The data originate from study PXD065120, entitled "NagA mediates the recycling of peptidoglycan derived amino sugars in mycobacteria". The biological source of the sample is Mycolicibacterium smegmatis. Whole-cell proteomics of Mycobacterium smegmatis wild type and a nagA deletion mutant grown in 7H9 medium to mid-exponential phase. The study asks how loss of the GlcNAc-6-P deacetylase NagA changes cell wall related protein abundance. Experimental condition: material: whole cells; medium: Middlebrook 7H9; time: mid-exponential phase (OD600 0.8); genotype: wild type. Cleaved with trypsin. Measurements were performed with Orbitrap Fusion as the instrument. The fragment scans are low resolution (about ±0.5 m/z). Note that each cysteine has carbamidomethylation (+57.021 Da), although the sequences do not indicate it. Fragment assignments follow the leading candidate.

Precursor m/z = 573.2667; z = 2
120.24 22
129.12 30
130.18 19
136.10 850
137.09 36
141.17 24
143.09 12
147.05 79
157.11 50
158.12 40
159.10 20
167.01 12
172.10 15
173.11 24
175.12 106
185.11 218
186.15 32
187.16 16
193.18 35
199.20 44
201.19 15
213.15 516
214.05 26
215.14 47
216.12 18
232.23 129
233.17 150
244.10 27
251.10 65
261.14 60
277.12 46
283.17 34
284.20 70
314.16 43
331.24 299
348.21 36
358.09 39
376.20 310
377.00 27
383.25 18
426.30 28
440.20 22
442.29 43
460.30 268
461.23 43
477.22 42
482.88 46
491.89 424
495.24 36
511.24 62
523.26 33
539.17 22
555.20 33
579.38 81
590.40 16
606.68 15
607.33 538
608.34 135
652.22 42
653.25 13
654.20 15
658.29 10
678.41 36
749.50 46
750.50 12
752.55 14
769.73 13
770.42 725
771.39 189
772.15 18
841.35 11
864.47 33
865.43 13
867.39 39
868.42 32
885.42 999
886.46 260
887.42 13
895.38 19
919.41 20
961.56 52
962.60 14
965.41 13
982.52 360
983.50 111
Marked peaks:
* 175.12 = y1 +R
* 232.23 = y2 +G
* 331.24 = y3 +V
* 460.30 = y4 +E
* 607.33 = y5 +F
* 770.42 = y6 +Y
* 885.42 = y7 +D
* 982.52 = y8 +P
* 491.89 = y8 2+
* 261.14 = b2 +YP
* 376.20 = b3 +D
* 539.17 = b4 +Y
* 157.11 = y1-H2O
* 215.14 = y2-NH3
* 314.16 = y3-NH3
* 442.29 = y4-H2O
* 867.39 = y7-H2O
* 358.09 = b3-H2O
* 233.17 = a2
* 348.21 = a3
* 511.24 = a4
* 120.24 = immonium F
* 377.00 = b3 13C
* 461.23 = y4 13C
* 608.34 = y5 13C
* 771.39 = y6 13C
* 886.46 = y7 13C
* 983.50 = y8 13C
Proposed sequence: YPDYFEVGR [very high]
Mass error: -0.1 ppm
Matched intensity: 64%
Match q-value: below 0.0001
Protein: UPF0336 protein MSMEG_0948 (MSMEG_0948, A0QR13)
Organism: Mycolicibacterium smegmatis
Stretches of unproven order: none